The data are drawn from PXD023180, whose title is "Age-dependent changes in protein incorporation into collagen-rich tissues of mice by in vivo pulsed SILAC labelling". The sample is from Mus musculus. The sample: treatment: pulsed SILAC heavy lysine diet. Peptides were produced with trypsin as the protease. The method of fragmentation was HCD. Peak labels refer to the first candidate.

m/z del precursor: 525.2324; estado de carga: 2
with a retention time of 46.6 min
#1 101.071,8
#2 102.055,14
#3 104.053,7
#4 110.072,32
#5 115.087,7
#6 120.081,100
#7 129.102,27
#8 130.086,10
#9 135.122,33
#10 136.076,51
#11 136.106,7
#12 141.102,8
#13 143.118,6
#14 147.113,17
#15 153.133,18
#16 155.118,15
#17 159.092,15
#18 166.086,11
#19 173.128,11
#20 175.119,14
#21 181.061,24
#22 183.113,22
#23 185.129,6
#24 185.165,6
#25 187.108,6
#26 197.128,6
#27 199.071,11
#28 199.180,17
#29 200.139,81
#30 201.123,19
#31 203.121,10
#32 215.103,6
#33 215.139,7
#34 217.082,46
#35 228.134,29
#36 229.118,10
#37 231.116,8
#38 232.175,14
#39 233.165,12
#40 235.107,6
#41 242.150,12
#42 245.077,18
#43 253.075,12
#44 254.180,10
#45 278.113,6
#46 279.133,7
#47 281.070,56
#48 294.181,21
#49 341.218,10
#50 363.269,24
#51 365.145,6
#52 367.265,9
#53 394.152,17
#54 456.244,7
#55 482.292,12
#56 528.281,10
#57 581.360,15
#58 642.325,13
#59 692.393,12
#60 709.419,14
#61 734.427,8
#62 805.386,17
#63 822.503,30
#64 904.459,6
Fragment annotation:
ion	m/z
y1 +K	147.11
y2 +F	294.18
y4 +SF	528.28
y5 +N	642.33
y6 +Y	805.39
b2 +DE	245.08
y1-H2O	129.10
y1-NH3	130.09
a2	217.08
internal YNS	365.15
immonium E	102.06
immonium F	120.08
immonium Y	136.08
Interpretation: DEYNSFFK
Chance of being right: 0.98
Also possible: none
Modifications: none
Theoretical neutral mass: 1048.4502 Da
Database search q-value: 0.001
Measured neutral mass: 1048.450 Da